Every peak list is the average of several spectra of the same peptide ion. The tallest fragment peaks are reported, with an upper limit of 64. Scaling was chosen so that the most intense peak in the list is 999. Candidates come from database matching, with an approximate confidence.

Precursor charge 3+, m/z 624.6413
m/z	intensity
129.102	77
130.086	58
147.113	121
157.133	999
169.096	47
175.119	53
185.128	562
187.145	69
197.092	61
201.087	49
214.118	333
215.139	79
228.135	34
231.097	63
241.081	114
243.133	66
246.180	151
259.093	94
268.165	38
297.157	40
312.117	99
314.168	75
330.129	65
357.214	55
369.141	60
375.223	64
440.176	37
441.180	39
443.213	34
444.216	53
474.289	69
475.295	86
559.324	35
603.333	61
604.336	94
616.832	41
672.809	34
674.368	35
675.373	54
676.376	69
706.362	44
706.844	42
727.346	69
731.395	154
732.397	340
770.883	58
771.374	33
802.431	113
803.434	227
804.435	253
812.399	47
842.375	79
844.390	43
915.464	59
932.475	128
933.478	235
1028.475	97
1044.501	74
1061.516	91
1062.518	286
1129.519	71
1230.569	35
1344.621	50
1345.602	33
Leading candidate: VNVTIN[Deamidated]TTSVDTNHAER
ID confidence: 60%
Alternative assignments: VN[Deamidated]VTINTTSVDTNHAER, 30%
These differ only in where the modification sits.
Organism: Escherichia coli
Fragment annotation, assuming the first:
175.119,y1
197.092,b2-17
214.118,b2
727.346,y6
842.375,y7
1028.475,y9
1129.519,y10
1230.569,y11
1345.602,y12

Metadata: Sample origin: Escherichia coli. The fragmentation method was HCD.